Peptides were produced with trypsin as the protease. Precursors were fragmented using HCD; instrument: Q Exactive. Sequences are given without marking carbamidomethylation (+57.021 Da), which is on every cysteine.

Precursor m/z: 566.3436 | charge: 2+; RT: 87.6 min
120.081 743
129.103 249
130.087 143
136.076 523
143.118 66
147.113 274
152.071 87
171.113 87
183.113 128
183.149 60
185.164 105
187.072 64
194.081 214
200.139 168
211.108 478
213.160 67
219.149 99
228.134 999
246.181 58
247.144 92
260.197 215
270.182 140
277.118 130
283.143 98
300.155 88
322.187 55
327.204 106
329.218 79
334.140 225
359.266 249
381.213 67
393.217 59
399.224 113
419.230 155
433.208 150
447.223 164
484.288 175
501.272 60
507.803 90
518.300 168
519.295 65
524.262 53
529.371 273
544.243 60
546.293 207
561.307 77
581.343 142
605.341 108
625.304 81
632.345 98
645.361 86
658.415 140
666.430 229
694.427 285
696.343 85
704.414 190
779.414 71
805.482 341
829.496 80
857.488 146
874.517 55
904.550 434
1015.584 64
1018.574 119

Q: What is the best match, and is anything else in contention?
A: {"VQVFEGIVLK": "99%"}

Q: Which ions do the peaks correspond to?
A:
147.11	y1
260.20	y2
359.27	y3
529.37	y5
658.42	y6
805.48	y7
904.55	y8
228.13	b2
327.20	b3
129.10	y1-H2O
130.09	y1-NH3
1015.58	y9-NH3
507.80	y9-H2O²⁺
211.11	b2-NH3
200.14	a2
143.12	internal GI-CO
171.11	internal GI
187.07	internal EG
219.15	internal VF-CO
247.14	internal VF
270.18	internal GIV
277.12	internal FE
300.16	internal EGI
334.14	internal FEG
399.22	internal EGIV
433.21	internal VFEG
447.22	internal FEGI
120.08	Imm-F
Probably mixed in: IVRDPIYFATMM(ox)VK, 3+, precursor 567.30. Ions: b2 213.16, y2 246.18, y3 393.22, b4 484.29, b5 581.34, y5 625.30, b6 694.43, y6 696.34, b7 857.49